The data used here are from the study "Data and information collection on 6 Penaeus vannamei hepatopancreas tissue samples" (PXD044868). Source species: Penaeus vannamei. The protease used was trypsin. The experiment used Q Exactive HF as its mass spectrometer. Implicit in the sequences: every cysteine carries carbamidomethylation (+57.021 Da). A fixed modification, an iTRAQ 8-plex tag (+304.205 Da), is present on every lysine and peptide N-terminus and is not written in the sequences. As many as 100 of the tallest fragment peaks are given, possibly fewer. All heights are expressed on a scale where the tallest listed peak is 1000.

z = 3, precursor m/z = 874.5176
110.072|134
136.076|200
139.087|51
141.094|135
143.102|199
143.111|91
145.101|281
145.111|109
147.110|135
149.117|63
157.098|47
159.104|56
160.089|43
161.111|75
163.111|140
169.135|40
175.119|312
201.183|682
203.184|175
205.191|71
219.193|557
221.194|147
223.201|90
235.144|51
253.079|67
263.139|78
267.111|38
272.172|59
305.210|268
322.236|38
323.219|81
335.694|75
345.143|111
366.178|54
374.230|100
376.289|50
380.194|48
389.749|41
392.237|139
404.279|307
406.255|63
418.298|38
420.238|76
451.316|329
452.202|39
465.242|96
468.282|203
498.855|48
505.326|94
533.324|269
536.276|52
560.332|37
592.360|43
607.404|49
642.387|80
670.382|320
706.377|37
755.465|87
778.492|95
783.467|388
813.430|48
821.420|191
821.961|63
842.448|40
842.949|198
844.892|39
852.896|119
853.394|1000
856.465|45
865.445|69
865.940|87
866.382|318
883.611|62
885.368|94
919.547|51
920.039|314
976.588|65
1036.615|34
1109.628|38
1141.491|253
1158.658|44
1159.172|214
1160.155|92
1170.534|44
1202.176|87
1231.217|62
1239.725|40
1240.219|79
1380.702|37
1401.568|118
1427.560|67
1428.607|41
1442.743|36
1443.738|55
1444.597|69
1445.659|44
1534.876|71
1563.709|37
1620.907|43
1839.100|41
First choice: VEHLPVGTTEEEIKK - 0.99
Mods: only the fixed ones
Calculated mass: 2620.5204 Da
Precursor error: +4.0 ppm
Bonds covered: 8 of 14
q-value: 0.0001
Protein: RRM domain-containing protein (C7M84_010175, A0A3R7Q8T0)
Protein's organism: Penaeus vannamei
Observed mass: 2620.531 Da
Stretches of unproven order: P5-G7, T8-E12
Ions assigned: 110.072 immonium H | 305.210 intact tag | 335.694 b3++ | 376.289 a1 | 380.194 int EHL | 392.237 b4++ | 404.279 b1 | 451.316 y1 | 498.855 y3++ | 505.326 a2 | 533.324 b2 | 560.332 b8-H2O++ | 642.387 a3 | 670.382 b3 | 783.467 b4 | 813.430 b12++ | 883.611 y2 | 920.039 y11++ | 976.588 y12++ | 1036.615 b7 | 1109.628 y14++